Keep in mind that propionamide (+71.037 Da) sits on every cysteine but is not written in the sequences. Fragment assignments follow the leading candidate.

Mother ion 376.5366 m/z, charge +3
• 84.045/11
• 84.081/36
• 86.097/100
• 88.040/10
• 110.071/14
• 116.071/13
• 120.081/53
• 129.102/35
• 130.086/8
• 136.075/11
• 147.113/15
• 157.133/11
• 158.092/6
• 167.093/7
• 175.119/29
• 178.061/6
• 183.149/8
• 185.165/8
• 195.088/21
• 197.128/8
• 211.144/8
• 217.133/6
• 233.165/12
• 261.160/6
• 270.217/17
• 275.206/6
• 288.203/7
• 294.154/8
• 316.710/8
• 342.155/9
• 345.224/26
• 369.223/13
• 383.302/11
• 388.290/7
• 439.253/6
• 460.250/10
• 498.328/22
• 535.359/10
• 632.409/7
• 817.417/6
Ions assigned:
m/z 175.119: y1
m/z 288.203: y2
m/z 345.224: y3
m/z 460.250: y4
m/z 294.154: b3
m/z 158.092: y1-NH3
m/z 817.417: y7-NH3
m/z 129.102: a2
m/z 167.093: GH-CO internal
m/z 195.088: GH internal
m/z 233.165: FL-CO internal
m/z 261.160: FL internal
m/z 342.155: GHF internal
m/z 86.097: immonium L/I
m/z 88.040: immonium D
m/z 110.071: immonium H
m/z 120.081: immonium F
Peptide: VGHFLNDGLR
Estimated confidence: confident, 99%
Other contenders: none
Mods: none; Calculated mass: 1126.5883 Da; Mass error: -0.3 ppm; Explained intensity: 59%; Backbone bonds with an ion: 5 of 9; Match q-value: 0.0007; Protein match: phosphoribosylformylglycinamidine cyclo-ligase (PANT1444_LOCUS12209, A0A7S0ERF3); Protein positions: 321-330

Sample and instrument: Sample details: method: Q Exactive HF. Enzyme used for proteolysis: trypsin. How were the ions fragmented? By HCD.